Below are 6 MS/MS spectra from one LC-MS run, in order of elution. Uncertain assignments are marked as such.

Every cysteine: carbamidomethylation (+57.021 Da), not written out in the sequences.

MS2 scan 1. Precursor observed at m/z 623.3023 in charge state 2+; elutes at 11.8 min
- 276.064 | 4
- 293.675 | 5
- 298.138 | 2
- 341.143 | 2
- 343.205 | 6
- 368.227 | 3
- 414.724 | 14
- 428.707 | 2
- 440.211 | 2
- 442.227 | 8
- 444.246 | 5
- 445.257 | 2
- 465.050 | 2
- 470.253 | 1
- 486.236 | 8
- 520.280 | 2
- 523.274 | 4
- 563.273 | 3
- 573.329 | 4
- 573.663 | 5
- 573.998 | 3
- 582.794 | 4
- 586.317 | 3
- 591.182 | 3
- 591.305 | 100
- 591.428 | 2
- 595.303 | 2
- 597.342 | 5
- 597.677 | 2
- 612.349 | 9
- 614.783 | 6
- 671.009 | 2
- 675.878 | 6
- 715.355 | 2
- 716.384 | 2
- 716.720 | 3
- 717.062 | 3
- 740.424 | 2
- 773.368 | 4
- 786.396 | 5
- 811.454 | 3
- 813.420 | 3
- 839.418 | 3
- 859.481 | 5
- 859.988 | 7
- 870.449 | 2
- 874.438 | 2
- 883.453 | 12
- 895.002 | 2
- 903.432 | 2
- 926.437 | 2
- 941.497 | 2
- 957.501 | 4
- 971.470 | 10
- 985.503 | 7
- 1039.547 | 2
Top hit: not identified
A peptide near this m/z would explain some peaks: LRAQTQDTAPAEAAPEAK, charge 3, m/z 623.32; its peaks: 444.246 (y4); 586.317 (y6); 786.396 (y8); 813.420 (b7); 883.453 (y9); 985.503 (b9)

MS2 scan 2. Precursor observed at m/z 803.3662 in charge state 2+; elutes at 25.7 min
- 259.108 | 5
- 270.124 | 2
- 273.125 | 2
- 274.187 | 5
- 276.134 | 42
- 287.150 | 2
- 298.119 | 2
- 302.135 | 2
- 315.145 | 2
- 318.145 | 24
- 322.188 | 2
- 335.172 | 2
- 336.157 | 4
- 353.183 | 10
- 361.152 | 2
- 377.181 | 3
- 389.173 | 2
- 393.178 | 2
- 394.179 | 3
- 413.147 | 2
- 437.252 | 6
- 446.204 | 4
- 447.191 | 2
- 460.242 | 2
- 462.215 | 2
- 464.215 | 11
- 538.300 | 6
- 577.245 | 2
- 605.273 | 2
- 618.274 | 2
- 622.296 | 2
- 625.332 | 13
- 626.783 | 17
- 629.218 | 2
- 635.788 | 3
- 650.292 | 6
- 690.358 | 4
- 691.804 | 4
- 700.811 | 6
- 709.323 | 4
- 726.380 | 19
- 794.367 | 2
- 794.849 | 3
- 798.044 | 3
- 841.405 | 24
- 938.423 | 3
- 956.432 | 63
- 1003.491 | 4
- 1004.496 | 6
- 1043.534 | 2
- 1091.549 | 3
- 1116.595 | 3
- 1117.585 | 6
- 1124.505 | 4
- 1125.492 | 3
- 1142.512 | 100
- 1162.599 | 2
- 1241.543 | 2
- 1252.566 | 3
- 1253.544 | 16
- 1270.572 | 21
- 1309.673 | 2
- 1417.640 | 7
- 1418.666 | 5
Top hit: unidentified

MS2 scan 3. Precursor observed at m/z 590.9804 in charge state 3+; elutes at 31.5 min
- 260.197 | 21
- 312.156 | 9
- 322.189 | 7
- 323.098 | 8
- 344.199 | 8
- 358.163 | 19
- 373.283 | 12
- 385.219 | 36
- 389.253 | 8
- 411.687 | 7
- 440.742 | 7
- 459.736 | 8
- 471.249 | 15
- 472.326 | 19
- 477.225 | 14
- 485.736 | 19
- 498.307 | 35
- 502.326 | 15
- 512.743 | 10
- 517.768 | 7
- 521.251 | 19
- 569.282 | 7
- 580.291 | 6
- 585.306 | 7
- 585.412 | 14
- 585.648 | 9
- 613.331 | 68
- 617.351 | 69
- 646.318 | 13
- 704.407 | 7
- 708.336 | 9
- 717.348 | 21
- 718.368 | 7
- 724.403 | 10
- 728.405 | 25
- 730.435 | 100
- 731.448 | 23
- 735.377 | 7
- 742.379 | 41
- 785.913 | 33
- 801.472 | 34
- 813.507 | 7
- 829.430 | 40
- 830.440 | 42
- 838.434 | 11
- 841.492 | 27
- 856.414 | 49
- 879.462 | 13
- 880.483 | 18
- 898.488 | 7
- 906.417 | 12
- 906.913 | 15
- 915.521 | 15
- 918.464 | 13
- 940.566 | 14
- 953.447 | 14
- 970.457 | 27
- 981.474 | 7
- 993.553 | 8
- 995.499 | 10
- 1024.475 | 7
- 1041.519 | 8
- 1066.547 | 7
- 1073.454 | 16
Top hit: LSDAQRDGDDILALIR (high, 90%)
Interpreted peaks: 472.326 (y4); 585.306 (precursor-NH3+++); 585.412 (y5); 728.405 (y13++); 742.379 (b14++); 785.913 (y14++); 813.507 (y7); 829.430 (y15++); 1073.454 (b10)
Looks chimeric with: KGPIFANIVLADEINR, charge 3, m/z 590.67; its peaks: 646.318 (y5); 830.440 (y7); 841.492 (b8); 940.566 (b9)

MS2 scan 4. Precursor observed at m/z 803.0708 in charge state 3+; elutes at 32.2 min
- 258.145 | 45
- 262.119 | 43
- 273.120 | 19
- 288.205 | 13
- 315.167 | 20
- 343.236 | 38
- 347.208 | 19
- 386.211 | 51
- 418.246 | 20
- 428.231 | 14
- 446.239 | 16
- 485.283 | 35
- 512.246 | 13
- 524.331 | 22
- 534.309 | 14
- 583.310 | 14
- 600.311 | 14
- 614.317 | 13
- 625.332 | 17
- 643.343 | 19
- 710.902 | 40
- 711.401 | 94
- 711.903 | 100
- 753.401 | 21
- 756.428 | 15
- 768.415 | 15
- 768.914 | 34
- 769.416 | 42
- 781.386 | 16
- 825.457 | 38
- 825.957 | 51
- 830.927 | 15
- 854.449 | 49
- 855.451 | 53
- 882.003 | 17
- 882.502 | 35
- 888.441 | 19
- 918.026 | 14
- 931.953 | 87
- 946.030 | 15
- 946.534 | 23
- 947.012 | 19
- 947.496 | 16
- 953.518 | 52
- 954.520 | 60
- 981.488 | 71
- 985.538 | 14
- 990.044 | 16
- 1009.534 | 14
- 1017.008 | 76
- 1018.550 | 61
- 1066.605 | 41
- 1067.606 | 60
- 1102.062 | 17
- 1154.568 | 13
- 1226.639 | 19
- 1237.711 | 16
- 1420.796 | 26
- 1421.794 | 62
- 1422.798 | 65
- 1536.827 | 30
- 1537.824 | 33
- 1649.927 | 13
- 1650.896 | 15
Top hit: none found
A peptide near this m/z would explain some peaks: ISGLGSGAIIDPSGIIVTNDHVIR, charge 3, m/z 802.11; its peaks: 258.145 (b3); 288.205 (y2); 524.331 (y4); 643.343 (b8); 753.401 (y6); 756.428 (b9); 854.449 (y7); 953.518 (y8); 1066.605 (y9); 1420.796 (y13)

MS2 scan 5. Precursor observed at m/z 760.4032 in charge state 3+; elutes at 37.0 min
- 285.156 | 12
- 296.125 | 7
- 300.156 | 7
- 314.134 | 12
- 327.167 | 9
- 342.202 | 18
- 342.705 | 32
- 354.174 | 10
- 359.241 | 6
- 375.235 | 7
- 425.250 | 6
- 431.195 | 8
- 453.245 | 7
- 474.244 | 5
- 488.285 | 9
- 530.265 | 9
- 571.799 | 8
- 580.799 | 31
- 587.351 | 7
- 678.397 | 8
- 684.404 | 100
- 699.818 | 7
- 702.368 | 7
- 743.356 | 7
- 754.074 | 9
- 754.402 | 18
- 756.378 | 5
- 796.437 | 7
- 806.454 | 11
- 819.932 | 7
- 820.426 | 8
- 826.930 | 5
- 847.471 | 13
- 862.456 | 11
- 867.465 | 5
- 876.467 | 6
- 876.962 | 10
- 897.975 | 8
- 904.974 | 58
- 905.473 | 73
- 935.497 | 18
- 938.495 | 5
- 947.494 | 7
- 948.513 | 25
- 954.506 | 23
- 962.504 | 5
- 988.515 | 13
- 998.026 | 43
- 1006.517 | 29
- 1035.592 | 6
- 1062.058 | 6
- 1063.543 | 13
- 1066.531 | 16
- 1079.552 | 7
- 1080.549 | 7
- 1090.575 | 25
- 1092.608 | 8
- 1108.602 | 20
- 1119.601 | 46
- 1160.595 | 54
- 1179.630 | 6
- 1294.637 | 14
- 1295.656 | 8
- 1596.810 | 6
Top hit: no reliable match

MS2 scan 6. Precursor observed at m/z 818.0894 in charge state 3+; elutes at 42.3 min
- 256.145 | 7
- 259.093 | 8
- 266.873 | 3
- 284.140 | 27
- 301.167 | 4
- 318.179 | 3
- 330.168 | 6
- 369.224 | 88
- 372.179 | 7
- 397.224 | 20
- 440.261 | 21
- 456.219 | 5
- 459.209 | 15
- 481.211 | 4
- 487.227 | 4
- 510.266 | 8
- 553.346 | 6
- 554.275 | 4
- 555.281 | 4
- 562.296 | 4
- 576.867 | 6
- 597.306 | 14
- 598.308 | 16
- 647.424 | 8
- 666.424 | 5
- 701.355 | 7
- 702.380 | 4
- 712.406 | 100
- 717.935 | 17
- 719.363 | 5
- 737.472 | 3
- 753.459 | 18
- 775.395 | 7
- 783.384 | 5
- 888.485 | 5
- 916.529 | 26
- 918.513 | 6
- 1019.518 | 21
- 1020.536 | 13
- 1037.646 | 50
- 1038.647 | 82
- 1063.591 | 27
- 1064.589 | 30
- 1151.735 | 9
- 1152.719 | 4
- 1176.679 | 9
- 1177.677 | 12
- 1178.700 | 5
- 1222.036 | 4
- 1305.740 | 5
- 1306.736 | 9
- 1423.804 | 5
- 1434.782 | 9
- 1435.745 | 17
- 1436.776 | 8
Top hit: ISDFALQIPDVSFPFNVSAGATR (very low, 35%) or other (moderate, 65%)
Interpreted peaks: 510.266 (y10++); 562.296 (y6); 775.395 (b7); 888.485 (b8); 1019.518 (y10)
Looks chimeric with: TVEELFYSLLAPPR, charge 2, m/z 817.94; its peaks: 330.168 (b3); 369.224 (y3); 440.261 (y4); 459.209 (b4); 553.346 (y5); 666.424 (y6); 719.363 (b6); 753.459 (y7); 916.529 (y8); 1063.591 (y9); 1176.679 (y10)

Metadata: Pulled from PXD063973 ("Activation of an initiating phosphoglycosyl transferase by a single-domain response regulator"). Species of origin: Myxococcus xanthus DK 1622. Sample conditions: strain: DK1622 background; material: cells. The proteins had been digested by trypsin. Fragmentation by HCD; spectra measured on Orbitrap Exploris 480.